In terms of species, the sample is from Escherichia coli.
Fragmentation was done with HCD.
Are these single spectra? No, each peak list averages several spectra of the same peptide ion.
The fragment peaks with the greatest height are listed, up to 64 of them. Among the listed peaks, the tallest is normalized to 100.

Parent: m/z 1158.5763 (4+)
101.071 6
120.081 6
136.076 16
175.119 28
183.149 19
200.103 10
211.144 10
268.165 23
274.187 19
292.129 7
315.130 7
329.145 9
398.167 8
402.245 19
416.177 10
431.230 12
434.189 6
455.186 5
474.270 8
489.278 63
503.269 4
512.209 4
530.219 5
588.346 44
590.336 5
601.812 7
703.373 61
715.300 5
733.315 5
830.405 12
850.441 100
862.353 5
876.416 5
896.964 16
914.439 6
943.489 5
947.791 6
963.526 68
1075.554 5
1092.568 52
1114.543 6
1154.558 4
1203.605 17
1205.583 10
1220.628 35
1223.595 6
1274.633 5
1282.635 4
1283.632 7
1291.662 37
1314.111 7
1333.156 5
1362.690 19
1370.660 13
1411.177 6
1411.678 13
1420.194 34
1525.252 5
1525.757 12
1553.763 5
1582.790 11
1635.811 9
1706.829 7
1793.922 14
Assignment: SSTGTGGGQEQTITSTWTTLAHHGMVIVPIGYAAQELFDVSQVR - probable, 90%
Calculated mass: 4630.2762 Da; Explained intensity: 86%; Bonds covered: 20 of 43; Residues whose order the peaks leave open: S1-T5, G6-Q9, Q11-V26, P29-I30
Annotated peaks:
* 175.119 = y1
* 274.187 = y2
* 402.245 = y3
* 489.278 = y4
* 588.346 = y5
* 703.373 = y6
* 850.441 = y7
* 963.526 = y8
* 1092.568 = y9
* 1220.628 = y10
* 1291.662 = y11
* 1362.690 = y12
* 1525.757 = y13
* 1582.790 = y14
* 896.964 = y16²⁺
* 434.189 = b5
* 733.315 = b9
* 862.353 = b10
* 1314.111 = b26²⁺
* 876.416 = b26³⁺
* 1370.660 = b27²⁺
* 1420.194 = b28²⁺
* 1525.252 = b30²⁺
* 1553.763 = b31²⁺
* 1223.595 = b36³⁺
* 1203.605 = y10-NH3
* 601.812 = y10-H2O²⁺
* 1274.633 = y11-NH3
* 315.130 = b4-H2O
* 416.177 = b5-H2O
* 530.219 = b7-H2O
* 715.300 = b9-H2O
* 1411.177 = b28-H2O²⁺
* 1411.678 = b28-NH3²⁺
* 183.149 = int. PI-CO
* 200.103 = int. AQ
* 211.144 = int. PI
* 268.165 = int. PIG
* 292.129 = int. GYA
* 329.145 = int. AQE
* 431.230 = int. PIGY
* 101.071 = immonium Q
* 120.081 = immonium F
* 136.076 = immonium Y